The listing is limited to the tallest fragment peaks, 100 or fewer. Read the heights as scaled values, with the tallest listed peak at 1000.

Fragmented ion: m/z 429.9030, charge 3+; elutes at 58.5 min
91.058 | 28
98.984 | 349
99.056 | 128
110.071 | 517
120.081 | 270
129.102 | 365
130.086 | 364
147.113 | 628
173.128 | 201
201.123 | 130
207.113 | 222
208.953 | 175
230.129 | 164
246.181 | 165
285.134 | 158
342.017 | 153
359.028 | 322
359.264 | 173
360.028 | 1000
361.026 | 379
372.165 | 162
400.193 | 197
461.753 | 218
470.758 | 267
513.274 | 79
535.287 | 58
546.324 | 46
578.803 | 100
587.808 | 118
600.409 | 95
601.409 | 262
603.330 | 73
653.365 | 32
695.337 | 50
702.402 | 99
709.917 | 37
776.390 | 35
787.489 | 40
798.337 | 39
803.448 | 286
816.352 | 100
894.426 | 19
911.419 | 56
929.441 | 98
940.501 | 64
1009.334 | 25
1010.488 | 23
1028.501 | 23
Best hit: LSFHTVEDLVK (prob. 99%)
PTMs: none
Elemental formula: C59H94N14O18
Calculated mass: 1286.6871 Da
Precursor mass error: +0.1 ppm
Backbone bonds with an ion: 9 of 10
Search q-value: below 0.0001
Protein match: DNA polymerase epsilon catalytic subunit A (Pole, Q9WVF7)
Measured neutral mass: 1286.687 Da
Residues whose order the peaks leave open: E7-D8
What each peak is: {"110.071": "Imm-H", "120.081": "Imm-F", "129.102": "y1-18", "130.086": "y1-17", "147.113": "y1", "173.128": "a2", "201.123": "b2", "246.181": "y2", "285.134": "int FH", "359.264": "y3", "372.165": "int SFH", "461.753": "y8-18^2", "470.758": "y8^2", "535.287": "y9-18^2", "578.803": "y10-18^2", "587.808": "y10^2", "603.330": "y5", "702.402": "y6", "803.448": "y7", "911.419": "b8-18", "929.441": "b8", "940.501": "y8"}

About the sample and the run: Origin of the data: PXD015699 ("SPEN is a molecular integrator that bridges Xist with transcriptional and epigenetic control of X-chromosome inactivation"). The sample originates from Mus musculus. Experimental condition: material: nuclear extract; extract: GFP-trap immunoprecipitate. Proteins were cut into peptides with trypsin. The measurements used Q Exactive HF-X as the mass spectrometer and HCD for fragmentation.